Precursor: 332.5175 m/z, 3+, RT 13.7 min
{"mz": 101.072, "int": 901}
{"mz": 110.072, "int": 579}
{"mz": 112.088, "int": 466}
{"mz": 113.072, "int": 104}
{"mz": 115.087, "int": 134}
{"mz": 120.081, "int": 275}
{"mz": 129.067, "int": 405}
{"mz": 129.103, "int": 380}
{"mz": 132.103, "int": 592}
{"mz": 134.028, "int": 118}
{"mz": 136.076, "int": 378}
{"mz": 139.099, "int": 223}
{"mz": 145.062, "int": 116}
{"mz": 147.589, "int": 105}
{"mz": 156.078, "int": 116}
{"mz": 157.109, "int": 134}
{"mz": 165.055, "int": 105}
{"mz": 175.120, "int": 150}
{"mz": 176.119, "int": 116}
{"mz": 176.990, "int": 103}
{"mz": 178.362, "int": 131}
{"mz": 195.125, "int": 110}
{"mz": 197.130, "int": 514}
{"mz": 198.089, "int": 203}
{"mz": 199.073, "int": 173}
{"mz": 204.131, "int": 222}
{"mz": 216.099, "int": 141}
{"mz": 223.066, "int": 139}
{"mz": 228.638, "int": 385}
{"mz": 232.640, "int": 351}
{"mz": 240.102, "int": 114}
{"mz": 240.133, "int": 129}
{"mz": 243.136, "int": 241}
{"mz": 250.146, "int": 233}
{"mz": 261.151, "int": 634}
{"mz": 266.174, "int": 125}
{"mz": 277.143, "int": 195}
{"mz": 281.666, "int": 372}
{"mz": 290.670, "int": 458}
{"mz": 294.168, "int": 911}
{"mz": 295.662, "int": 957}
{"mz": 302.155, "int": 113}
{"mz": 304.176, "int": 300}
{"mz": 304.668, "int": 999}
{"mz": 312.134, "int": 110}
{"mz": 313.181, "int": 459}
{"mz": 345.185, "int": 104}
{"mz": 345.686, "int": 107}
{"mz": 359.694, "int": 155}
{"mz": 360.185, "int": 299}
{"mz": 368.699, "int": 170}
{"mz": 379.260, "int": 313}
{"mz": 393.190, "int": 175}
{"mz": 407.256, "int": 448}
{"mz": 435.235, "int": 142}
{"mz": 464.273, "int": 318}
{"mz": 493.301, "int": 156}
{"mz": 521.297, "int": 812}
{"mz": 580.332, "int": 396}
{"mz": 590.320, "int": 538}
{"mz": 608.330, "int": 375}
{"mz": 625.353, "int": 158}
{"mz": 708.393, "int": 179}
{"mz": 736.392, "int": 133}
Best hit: RHLGGSQQL
Est. probability: 99%
Elemental formula: C41H70N16O13
Error: -0.2 ppm
Matched intensity: 63%
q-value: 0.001
Source protein: Semenogelin-1 (SEMG1, P04279)
Position in protein: 98-106
Taxon: Homo sapiens
Precursor neutral mass: 994.531 Da
Specificity: one end was not made by the enzyme
Stretches of unproven order: R1-H2
Ions assigned:
- 132.103: y1
- 294.168: b2
- 147.589: b2^2
- 407.256: b3
- 204.131: b3^2
- 464.273: b4
- 232.640: b4^2
- 521.297: b5
- 261.151: b5^2
- 608.330: b6
- 304.668: b6^2
- 736.392: b7
- 368.699: b7^2
- 243.136: y2-NH3
- 277.143: b2-NH3
- 195.125: b3-H2O^2
- 590.320: b6-H2O
- 295.662: b6-H2O^2
- 359.694: b7-H2O^2
- 360.185: b7-NH3^2
- 266.174: a2
- 379.260: a3
- 493.301: a5
- 580.332: a6
- 708.393: a7
- 145.062: int(GS)
- 198.089: int(SQ-H2O)
- 216.099: int(SQ)
- 101.072: imm Q
- 110.072: imm H
- 112.088: imm R-NH3

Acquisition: Origin (species): Homo sapiens. The proteins had been digested by chymotrypsin. MS/MS acquired on Orbitrap Fusion Lumos.